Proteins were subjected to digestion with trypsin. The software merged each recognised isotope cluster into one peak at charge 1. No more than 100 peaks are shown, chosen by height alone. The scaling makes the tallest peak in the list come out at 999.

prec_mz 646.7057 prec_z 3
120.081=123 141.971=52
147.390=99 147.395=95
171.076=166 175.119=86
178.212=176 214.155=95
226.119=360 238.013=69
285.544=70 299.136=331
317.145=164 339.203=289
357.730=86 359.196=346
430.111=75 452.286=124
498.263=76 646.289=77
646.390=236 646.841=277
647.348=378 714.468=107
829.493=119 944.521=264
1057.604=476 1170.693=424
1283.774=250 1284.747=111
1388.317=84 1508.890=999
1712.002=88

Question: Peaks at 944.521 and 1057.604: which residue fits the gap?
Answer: With a residue mass of 113.084, leucine or isoleucine (L/I) matches the gap of 113.083.

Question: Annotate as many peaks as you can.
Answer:
b2-H2O	171.08
y1	175.12
internal PQ	226.12
b3-H2O	299.14
b3	317.15
internal QIP	339.20
y6^2+	357.73
internal IPQI	452.29
y6	714.47
y7	829.49
y8	944.52
y9	1057.60
y10	1170.69
y11	1283.77
y13	1508.89

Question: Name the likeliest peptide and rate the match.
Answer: STQIPQIILDDAIINKR
Conf.: 99%
Lower-ranked matches: n/a

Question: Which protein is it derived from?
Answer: RNA helicase (LOC113493060, A0A7E5VED3, Trichoplusia ni), residues 269 to 285.

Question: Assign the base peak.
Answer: The ion observed at m/z 1508.890 is y13. It represents the last 13 residues (PQIILDDAIINKR), charge 1+.

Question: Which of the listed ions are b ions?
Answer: b3.